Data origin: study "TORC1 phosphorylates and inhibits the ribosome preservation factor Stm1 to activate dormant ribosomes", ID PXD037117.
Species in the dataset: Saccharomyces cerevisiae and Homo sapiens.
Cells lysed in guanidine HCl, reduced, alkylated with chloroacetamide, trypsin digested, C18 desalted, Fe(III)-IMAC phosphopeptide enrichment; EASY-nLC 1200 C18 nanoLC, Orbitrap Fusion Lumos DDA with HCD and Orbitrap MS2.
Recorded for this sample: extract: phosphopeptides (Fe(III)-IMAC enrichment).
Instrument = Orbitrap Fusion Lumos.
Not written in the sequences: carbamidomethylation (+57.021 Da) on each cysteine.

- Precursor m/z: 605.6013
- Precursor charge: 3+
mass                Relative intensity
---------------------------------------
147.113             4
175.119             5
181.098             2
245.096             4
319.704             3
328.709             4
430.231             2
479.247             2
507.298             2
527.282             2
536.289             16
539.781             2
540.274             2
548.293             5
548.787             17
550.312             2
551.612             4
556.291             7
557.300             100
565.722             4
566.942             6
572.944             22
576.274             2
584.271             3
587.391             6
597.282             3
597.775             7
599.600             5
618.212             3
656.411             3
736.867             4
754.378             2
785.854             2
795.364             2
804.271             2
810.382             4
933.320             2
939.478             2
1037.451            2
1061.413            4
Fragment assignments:
y1 147.113
b2-64 181.098
b2 245.096
y6-98^2 328.709
y10-98^2 550.312
b10-98^2 565.722
precursor-98^3 572.944
precursor-64^3 584.271
y5 587.391
precursor-18^3 599.600
b5 618.212
y6-98 656.411
y13-98^2 736.867
y6 754.378
y13^2 785.854
b7 804.271
y14-98^2 810.382
b8 933.320
b9 1061.413
Peptide call: PM[+15.9949]EEDGEEKS[+79.9663]PSKKK
Confidence: 0.99
Modified residues: oxidation on M2 and phosphorylation on S10 | Formula: C71H120N19O32PS | Precursor neutral mass: 1813.782 Da | Residues whose order the peaks leave open: P1-M2, E3-D5, G6-E7, P11-K14